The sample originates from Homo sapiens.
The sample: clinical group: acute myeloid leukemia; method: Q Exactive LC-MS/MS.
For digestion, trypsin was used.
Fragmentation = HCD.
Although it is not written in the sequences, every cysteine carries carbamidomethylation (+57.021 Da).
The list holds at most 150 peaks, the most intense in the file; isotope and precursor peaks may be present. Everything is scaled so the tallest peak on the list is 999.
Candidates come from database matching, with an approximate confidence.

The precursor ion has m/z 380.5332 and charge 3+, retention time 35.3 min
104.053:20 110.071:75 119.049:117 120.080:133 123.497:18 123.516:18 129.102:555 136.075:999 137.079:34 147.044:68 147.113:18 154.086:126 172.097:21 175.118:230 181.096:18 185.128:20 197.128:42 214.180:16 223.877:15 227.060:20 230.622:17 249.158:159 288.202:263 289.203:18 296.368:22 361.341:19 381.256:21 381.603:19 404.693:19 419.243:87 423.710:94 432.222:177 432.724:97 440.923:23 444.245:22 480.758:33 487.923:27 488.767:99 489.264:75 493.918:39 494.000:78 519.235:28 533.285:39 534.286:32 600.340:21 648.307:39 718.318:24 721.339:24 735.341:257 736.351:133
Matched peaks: y1 at 175.118, y2 at 288.202, y3 at 419.243, y4 at 533.285, y5 at 648.307, y6 at 735.341, y7++ at 432.222, y8++ at 488.767, y6-NH3 at 718.318, y7-NH3++ at 423.710, a2 at 249.158, LKSD internal at 444.245, immonium M at 104.053, immonium Y at 136.075, immonium Y 13C at 137.079, y2 13C at 289.203, y7++ 13C at 432.724, y8++ 13C at 489.264, y6 13C at 736.351
Best hit: YLKSDNMIR
Match probability: 99%
PTMs: none | Elemental formula: C49H82N14O15S | Calculated mass: 1138.5805 Da | Error: -2.4 ppm | Bonds covered: 8 of 8 | Protein match: Protein-glutamine gamma-glutamyltransferase E (TGM3, Q08188) | Residues: 563-571 | Residues the ladder does not order: none